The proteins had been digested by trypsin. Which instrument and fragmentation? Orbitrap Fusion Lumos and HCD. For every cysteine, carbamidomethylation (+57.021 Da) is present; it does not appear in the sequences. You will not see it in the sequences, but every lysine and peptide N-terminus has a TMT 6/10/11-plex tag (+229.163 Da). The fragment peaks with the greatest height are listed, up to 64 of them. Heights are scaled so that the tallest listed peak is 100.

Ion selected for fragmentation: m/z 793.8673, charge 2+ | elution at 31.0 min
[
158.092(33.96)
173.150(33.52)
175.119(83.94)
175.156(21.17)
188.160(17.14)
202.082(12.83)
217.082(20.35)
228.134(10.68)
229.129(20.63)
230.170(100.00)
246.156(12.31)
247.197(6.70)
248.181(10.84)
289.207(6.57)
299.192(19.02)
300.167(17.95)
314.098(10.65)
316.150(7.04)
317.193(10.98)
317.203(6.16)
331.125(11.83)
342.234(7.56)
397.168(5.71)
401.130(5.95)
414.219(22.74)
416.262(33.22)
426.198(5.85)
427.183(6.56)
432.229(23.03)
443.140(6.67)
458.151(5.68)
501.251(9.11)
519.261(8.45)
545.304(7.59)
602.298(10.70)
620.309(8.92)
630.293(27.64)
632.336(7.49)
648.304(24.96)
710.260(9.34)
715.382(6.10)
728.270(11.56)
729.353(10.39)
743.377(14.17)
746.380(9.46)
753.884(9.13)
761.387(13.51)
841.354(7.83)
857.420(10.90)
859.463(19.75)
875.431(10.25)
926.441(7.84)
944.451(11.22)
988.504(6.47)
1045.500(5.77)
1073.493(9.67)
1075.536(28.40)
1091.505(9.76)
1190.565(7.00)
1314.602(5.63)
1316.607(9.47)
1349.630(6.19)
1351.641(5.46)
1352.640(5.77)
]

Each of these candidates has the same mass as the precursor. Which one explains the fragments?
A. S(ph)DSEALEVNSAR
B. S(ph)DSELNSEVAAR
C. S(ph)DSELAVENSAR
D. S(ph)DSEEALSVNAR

The answer is B, S(ph)DSELNSEVAAR.

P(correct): 98%
Fragment assignments:
158.09  y_1-NH3
175.12  y_1
202.08  int. NS
217.08  int. SE
228.13  int. LN
229.13  y_2-NH3
230.17  cleaved tag
246.16  y_2
300.17  y_3-NH3
316.15  int. SEV
317.19  y_3
331.13  int. NSE
397.17  b_1
414.22  b_2-H3PO4
416.26  y_4
501.25  b_3-H3PO4
545.30  y_5
630.29  b_4-H3PO4
632.34  y_6
710.26  b_4-H2O
728.27  b_4
729.35  y_7-NH3
743.38  b_5-H3PO4
746.38  y_7
841.35  b_5
857.42  b_6-H3PO4
859.46  y_8
944.45  b_7-H3PO4
988.50  y_9
1073.49  b_8-H3PO4
1075.54  y_10
1190.57  y_11